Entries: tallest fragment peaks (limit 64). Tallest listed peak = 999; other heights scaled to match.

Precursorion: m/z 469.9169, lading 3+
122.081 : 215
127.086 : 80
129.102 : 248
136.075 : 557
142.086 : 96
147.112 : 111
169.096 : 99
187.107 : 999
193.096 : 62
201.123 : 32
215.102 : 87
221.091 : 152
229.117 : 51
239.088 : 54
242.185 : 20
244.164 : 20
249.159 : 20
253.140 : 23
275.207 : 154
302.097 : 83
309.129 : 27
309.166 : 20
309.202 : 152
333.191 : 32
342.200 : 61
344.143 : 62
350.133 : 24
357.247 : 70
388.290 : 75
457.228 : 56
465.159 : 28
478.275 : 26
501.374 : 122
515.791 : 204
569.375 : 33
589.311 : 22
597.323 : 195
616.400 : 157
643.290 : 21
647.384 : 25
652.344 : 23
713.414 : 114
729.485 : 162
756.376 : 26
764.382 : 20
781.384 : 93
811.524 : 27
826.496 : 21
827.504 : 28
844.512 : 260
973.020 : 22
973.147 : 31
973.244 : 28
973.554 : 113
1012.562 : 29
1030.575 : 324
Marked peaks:
129.10	y1-H2O
136.08	Y immonium
147.11	y1
187.11	a2
193.10	YG-CO internal
201.12	DL-CO internal
215.10	b2
221.09	YG internal
229.12	DL internal
242.19	LK internal
275.21	y2
302.10	GED internal
342.20	LDL internal
344.14	DLD internal
350.13	YGE internal
388.29	y3
457.23	DLDL internal
465.16	YGED internal
478.28	y8-H2O(2+)
501.37	y4
515.79	y9(2+)
597.32	y10(2+)
616.40	y5
729.49	y6
826.50	y7-H2O
844.51	y7
973.55	y8
1012.56	y9-H2O
1030.58	y9
Peptide: DVYGEDLDLLKK (confidence 0.99)
Modifications: none
Molecular formula: C63H102N14O22
Theoretical neutral mass: 1406.7293 Da
Precursor error: -0.3 ppm
Share of listed intensity explained: 76%
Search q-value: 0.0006
Neutral mass: 1406.729 Da

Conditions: The origin of the sample is Spironucleus salmonicida. The sample: extract: native anti-HA co-immunoprecipitation eluate. The enzyme used for digestion was trypsin. The mass spectrometer used for acquisition was Orbitrap Fusion Lumos.